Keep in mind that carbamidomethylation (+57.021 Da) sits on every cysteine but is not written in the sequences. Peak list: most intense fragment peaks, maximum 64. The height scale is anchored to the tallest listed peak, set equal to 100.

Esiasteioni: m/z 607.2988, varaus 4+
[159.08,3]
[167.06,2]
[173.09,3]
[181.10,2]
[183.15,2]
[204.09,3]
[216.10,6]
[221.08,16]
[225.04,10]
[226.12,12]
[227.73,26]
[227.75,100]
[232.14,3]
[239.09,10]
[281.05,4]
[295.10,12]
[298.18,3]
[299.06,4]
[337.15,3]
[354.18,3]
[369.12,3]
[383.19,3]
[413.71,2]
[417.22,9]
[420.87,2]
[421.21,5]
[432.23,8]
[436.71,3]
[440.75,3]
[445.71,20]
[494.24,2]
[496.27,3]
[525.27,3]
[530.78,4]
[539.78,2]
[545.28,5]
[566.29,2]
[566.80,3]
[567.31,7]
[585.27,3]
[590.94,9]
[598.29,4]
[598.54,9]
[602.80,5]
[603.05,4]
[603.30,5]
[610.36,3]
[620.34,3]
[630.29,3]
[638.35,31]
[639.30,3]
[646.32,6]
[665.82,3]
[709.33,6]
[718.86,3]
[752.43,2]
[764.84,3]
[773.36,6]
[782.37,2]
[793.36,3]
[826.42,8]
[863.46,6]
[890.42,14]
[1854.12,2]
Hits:
1) LPSPTAAPQQSASQATPM[Oxidation]TQGQGR: 99%
Modifications: oxidation on M18
Molecular formula: C99H164N32O37S
Backbone bonds with an ion: 11 of 23
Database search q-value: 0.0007
Order not shown by the fragments: L1-S3, P4-A6, P8-Q9, Q10-A12, S13-T16, G21-Q22, G23-R24
Explained peaks:
- b7, 638.35
- y8²⁺, 445.71
- y8, 890.42
- y4, 417.22
- y8-CH4SO, 826.42
- b6, 567.31
- y14-H2O²⁺, 709.33
- b9, 863.46
- y15-H2O²⁺, 773.36
- y6, 646.32
- prec-NH3⁴⁺ M+1, 603.30
- prec-H2O⁴⁺, 602.80
- y5, 545.28
- prec-NH3⁴⁺, 603.05
- internal PSPTAA, 525.27
- y12-H2O²⁺, 630.29
- a7, 610.36
- y7, 793.36
- internal PQQ, 354.18
- y8-H2O²⁺, 436.71
- y12²⁺, 639.30
- internal PSPT, 383.19
- b3, 298.18
- y2, 232.14
- y13-H2O²⁺, 665.82
- b7-H2O, 620.34
- y8-CH4SO²⁺, 413.71
- a2, 183.15
- internal PTAAPQ, 566.29
- y15²⁺, 782.37

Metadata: For digestion, trypsin was used. Fragmentation technique: HCD.